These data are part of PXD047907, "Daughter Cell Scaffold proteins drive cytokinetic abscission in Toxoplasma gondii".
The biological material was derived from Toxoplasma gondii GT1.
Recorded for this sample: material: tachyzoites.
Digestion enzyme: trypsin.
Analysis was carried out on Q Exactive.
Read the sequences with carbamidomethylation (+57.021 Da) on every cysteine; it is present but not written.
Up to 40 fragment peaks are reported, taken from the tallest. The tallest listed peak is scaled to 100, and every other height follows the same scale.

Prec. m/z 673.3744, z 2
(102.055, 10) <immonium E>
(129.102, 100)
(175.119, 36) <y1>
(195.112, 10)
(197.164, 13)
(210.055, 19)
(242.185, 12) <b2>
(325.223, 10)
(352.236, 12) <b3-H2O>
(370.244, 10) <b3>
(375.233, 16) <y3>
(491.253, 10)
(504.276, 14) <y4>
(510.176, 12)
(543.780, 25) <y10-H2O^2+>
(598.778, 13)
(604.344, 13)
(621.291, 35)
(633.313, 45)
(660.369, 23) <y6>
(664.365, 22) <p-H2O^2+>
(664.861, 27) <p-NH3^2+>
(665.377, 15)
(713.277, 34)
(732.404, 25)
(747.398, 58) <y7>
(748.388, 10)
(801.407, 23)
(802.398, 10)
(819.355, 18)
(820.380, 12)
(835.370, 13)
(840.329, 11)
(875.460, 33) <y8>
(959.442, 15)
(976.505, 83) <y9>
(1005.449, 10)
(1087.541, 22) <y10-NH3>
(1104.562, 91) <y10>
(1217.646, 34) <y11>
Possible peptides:
- KIQTQSGVESIR, 0.99
Modified residues: none; Theoretical neutral mass: 1344.7361 Da; Error: -1.4 ppm; Matched intensity: 53%; Protein's organism: Toxoplasma gondii; Measured neutral mass: 1344.734 Da